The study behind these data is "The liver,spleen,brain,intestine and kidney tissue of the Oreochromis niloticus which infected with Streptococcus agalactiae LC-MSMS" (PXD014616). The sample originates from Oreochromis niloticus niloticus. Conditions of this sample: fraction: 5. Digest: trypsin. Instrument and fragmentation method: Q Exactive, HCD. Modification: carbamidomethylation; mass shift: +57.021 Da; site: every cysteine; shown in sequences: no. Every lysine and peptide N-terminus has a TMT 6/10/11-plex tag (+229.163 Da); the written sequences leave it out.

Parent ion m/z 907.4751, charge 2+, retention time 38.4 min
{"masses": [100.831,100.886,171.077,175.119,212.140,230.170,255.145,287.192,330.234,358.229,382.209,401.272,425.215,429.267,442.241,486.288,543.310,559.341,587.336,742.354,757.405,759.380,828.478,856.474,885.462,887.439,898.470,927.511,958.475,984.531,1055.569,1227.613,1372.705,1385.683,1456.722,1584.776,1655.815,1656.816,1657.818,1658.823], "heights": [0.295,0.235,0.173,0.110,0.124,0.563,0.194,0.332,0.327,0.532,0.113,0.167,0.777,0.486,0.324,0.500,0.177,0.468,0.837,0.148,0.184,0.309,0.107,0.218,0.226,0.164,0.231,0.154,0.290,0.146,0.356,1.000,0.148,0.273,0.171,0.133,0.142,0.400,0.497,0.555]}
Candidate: GAAGTP(+15.99)GVAGAP(+15.99)GFP(+15.99)GPR
Estimated confidence: favoured, 70%
Alternative assignments: other - outside chance, 30%
Precursor neutral mass: 1812.936 Da
Peaks accounted for: 171.08 [internal P(+15.99)G], 175.12 [y1], 230.17 [intact tag], 255.15 [y2-NH3], 287.19 [b1], 330.23 [a2], 358.23 [b2], 401.27 [a3], 425.22 [y4-NH3], 429.27 [b3], 442.24 [y4], 486.29 [b4], 559.34 [a5], 587.34 [b5], 742.35 [y7-NH3], 757.41 [b7], 759.38 [y7], 828.48 [a8], 856.47 [b8], 887.44 [y9], 898.47 [p-H2O++], 927.51 [b9], 958.48 [y10], 984.53 [b10], 1055.57 [b11], 1227.61 [y13], 1372.71 [b14], 1385.68 [y15], 1456.72 [y16]